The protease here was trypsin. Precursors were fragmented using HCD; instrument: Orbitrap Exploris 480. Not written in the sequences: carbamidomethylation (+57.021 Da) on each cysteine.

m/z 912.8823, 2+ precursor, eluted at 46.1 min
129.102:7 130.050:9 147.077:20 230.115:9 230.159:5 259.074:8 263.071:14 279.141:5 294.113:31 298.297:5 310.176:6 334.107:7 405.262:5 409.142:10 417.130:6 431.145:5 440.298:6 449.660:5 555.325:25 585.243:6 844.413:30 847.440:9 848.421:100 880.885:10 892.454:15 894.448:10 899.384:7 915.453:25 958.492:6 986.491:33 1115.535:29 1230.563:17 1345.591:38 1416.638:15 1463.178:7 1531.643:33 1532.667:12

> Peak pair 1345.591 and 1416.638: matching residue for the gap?
The distance between the peaks is 71.047, which fits the residue mass of alanine (A), 71.037.

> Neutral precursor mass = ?
The value is 1823.750 Da, the product of (m/z − 1.00728) and 2.

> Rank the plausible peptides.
{"RGIIDSSDAAEDDADM[Oxidation]Q": "99%"}

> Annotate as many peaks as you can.
  130.050 y1-17
  147.077 y1
  230.115 y2-64
  263.071 DM[Oxidation] internal
  294.113 y2
  334.107 ADM[Oxidation] internal
  409.142 y3
  440.298 b4
  555.325 b5
  844.413 b8
  880.885 precursor-64^2+
  915.453 b9
  958.492 a10
  986.491 b10
  1115.535 b11
  1230.563 b12
  1345.591 b13
  1416.638 b14
  1531.643 b15

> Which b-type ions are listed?
b4, b5, b8, b9, b10, b11, b12, b13, b14 and b15.

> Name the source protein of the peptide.
Myosin-11a isoform X1 (myh11a, A0A8M9QFE6), residues 1957 to 1973.

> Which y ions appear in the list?
y1, y2 and y3.

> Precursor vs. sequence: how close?
+1.1 ppm, based on a calculated m/z of 912.8813.